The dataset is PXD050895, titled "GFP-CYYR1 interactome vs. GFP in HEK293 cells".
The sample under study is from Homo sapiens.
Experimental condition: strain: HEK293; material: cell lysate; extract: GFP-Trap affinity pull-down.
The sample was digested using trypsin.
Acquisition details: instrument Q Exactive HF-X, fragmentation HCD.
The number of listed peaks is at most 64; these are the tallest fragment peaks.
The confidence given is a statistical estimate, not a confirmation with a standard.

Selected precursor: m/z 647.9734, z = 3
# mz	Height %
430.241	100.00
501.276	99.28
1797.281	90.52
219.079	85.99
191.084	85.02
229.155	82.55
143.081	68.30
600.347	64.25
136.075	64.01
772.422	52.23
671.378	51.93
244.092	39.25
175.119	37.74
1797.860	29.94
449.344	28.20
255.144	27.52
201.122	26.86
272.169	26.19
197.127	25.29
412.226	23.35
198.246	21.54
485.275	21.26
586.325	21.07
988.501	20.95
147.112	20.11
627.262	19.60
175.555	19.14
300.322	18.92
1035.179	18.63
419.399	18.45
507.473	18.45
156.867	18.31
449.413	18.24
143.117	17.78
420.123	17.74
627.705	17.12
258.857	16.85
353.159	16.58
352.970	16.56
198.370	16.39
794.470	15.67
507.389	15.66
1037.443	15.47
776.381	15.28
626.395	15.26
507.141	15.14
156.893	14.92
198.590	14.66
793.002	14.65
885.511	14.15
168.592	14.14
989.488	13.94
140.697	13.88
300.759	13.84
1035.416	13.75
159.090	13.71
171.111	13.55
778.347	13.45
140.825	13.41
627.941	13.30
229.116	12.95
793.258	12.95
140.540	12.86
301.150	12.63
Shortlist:
1. SMIDDTYQCLTAVAGTPR (confidence 0.99)
PTMs: none; Monoisotopic mass: 1940.8972 Da; Mass error: +0.6 ppm; Matched intensity: 44%; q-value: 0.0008; Measured neutral mass: 1940.898 Da; Residues the ladder does not order: S1-M2, I3-C9, G15-T16
Fragment assignments:
ion	m/z
y1	175.119
y2	272.169
y4	430.241
y5	501.276
y6	600.347
y7	671.378
y8	772.422
y9	885.511
b2	219.079
y2-NH3	255.144
y4-H2O	412.226
a2	191.084
int AV-CO	143.117
int AV	171.111
int ID-CO	201.122
int ID	229.116
immonium Y	136.075